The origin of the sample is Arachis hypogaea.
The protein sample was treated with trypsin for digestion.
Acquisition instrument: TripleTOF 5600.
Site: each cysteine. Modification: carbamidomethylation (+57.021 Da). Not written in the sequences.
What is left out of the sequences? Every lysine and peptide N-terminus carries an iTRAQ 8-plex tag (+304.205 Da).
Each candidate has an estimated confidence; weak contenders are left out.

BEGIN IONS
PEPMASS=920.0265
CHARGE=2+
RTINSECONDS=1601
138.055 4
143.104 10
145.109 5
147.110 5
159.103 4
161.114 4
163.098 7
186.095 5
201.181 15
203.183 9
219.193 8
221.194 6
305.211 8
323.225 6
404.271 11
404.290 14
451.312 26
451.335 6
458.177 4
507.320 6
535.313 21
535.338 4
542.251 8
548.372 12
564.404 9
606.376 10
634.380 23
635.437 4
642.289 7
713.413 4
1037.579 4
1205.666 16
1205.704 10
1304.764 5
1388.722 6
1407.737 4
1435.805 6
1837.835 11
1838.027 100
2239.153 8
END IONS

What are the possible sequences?
  VMVPACELAIK - 99%

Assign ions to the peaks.
305.21 -> intact tag, 451.31 -> y1, 507.32 -> a2, 535.31 -> b2, 564.40 -> y2, 634.38 -> b3, 635.44 -> y3, 642.29 -> int PACELA, 1037.58 -> y6, 1205.70 -> y8, 1304.76 -> y9, 1435.81 -> y10

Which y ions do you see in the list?
y1, y2, y3, y6, y8, y9 and y10.